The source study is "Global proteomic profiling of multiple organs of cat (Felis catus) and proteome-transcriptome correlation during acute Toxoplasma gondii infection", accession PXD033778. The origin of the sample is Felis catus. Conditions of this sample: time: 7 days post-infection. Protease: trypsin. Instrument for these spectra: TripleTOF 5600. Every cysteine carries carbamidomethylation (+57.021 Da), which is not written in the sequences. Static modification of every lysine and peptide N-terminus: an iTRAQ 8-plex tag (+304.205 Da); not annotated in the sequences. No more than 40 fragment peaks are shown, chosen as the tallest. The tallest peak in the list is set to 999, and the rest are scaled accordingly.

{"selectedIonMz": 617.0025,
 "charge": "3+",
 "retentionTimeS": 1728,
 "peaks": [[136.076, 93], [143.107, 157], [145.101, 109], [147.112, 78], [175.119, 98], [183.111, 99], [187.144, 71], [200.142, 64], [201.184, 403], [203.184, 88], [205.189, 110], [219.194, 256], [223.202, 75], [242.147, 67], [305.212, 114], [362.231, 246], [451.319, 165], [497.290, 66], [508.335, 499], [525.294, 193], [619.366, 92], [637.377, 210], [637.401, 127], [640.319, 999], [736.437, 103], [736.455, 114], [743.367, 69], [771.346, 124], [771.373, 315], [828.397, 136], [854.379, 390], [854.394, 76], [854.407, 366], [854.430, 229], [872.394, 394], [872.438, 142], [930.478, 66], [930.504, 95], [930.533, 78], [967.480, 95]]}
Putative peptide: GYDMTIQVEGK, probability 99%
Theoretical neutral mass: 1847.9913 Da | Explained intensity: 45% | Source protein: Pregnancy zone protein-like (PZP, A0ABI7YCX2) | Residues: 313-323 | Organism: Felis catus | Measured neutral mass: 1847.986 Da
Peak identities: 640.319 = b3, 508.335 = y2, 854.407 = b5-H2O, 362.231 = b1, 637.377 = y3, 525.294 = b2, 451.319 = y1, 736.455 = y4, 305.212 = intact tag, 967.480 = b6-H2O, 136.076 = imm(Y), 619.366 = y3-H2O, 242.147 = IQ internal